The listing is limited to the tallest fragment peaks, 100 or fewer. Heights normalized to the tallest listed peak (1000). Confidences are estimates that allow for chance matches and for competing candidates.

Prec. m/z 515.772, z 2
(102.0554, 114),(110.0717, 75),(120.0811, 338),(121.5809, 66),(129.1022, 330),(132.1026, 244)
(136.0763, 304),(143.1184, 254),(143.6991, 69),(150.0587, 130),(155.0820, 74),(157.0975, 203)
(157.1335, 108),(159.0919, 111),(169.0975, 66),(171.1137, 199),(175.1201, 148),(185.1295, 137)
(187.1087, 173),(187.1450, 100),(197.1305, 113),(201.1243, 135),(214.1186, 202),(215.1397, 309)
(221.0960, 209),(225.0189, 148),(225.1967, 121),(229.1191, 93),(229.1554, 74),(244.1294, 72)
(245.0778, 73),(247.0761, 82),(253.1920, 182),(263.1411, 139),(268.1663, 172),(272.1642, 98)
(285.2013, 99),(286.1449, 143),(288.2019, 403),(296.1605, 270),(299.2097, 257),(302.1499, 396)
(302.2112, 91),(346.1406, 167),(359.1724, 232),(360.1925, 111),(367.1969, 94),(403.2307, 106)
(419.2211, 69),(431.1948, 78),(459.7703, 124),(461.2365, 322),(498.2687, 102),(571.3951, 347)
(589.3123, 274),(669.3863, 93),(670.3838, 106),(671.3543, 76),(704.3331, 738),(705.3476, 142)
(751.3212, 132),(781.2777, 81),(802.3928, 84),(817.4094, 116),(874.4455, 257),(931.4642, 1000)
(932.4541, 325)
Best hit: VGGIDWDLR, probability 99%
PTMs: none
Chemical formula: C46H71N13O14
Explained intensity: 32%
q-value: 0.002
Stretches of unproven order: none
Fragment matches: 931.4642 is y8, 704.3331 is y5, 288.2019 is y2, 129.1022 is a2, 589.3123 is y4, 874.4455 is y7, 157.0975 is b2, 214.1186 is b3, 175.1201 is y1, 817.4094 is y6, 159.0919 is imm. W, 403.2307 is y3

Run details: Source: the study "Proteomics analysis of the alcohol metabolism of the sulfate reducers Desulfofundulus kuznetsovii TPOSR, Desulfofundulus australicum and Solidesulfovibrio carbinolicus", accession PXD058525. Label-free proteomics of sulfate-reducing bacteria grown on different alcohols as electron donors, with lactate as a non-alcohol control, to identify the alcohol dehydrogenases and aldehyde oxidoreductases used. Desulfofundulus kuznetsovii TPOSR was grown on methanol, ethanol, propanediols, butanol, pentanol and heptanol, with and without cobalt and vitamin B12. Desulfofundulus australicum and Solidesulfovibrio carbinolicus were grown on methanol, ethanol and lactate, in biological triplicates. The proteins were cleaved with trypsin. Recorded with HCD fragmentation (instrument: Orbitrap Exploris 480).